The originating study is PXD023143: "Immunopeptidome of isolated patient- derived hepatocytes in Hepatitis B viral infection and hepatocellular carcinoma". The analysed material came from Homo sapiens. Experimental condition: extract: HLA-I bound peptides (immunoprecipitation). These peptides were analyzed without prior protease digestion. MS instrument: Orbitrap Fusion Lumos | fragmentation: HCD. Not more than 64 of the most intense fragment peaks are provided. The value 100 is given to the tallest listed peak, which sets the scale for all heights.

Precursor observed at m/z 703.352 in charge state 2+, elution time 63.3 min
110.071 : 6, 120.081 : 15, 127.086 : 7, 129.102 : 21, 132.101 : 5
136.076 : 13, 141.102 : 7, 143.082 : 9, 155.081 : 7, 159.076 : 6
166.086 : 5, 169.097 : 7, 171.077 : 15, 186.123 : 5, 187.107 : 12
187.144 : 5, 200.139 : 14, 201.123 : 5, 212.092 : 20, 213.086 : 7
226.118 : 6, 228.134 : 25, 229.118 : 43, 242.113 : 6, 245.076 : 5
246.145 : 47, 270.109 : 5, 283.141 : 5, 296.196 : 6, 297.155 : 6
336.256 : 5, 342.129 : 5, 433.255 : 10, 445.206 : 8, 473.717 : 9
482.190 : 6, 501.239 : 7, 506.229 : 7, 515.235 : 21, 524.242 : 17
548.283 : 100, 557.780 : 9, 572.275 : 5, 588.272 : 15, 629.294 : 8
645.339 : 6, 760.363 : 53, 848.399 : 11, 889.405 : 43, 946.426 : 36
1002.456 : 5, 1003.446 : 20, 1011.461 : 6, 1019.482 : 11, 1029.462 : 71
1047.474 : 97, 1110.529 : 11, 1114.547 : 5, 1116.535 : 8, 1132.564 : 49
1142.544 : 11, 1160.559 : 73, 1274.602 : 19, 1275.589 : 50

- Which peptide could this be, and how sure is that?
  RLYDPDEGTINI, probability 99%

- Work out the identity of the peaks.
  132.101 y1
136.076 imm Y
159.076 internal-GT
213.086 internal-DP
228.134 y2-H2O
229.118 y2-NH3
245.076 internal-DE
246.145 y2
342.129 internal-PDE
433.255 b3
445.206 b7 2+
473.717 b8 2+
515.235 b9-H2O 2+
524.242 b9 2+
548.283 b4
572.275 b10-NH3 2+
629.294 b11-NH3 2+
645.339 b5
760.363 b6
889.405 b7
946.426 b8
1019.482 a9
1029.462 b9-H2O
1047.474 b9
1132.564 a10
1142.544 b10-H2O
1160.559 b10
1274.602 b11

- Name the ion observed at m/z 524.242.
  mz=524.242; ion=b9 2+; description=the first 9 residues (RLYDPDEGT), charge 2+

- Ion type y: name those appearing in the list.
  y1 and y2.

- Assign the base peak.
  m/z 548.283 is identified as b4, representing the first 4 residues (RLYD), charge 1+.